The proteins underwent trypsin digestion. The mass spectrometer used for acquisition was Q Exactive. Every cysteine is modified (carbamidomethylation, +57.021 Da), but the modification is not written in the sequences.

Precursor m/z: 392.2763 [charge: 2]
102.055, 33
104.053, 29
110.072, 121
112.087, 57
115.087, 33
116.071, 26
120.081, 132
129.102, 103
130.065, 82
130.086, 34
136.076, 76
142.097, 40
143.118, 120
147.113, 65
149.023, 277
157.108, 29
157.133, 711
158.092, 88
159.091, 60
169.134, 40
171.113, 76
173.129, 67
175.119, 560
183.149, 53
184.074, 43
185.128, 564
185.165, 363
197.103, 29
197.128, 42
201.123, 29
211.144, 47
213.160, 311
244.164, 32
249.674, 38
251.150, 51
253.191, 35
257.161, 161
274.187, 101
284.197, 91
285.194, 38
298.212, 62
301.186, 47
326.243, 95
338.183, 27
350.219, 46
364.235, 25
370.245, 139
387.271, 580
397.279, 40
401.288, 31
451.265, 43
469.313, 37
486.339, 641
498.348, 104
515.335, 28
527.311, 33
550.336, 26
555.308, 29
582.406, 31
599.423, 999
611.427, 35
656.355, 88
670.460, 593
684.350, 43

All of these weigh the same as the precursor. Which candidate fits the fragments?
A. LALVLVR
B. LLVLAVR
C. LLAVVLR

The answer is A. Count of matched b and y ions: 9 for A, 4 for B and 6 for C.

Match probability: 0.99
Labelled peaks: 175.12 y1+ | 274.19 y2+ | 387.27 y3+ | 486.34 y4+ | 599.42 y5+ | 670.46 y6+ | 185.13 b2+ | 298.21 b3+ | 397.28 b4+ | 157.11 y1-H2O+ | 158.09 y1-NH3+ | 257.16 y2-NH3+ | 370.25 y3-NH3+ | 469.31 y4-NH3+ | 157.13 a2+ | 185.17 internal LV-CO | 213.16 internal LV | 284.20 internal ALV | 326.24 internal LVL | 112.09 imm R-NH3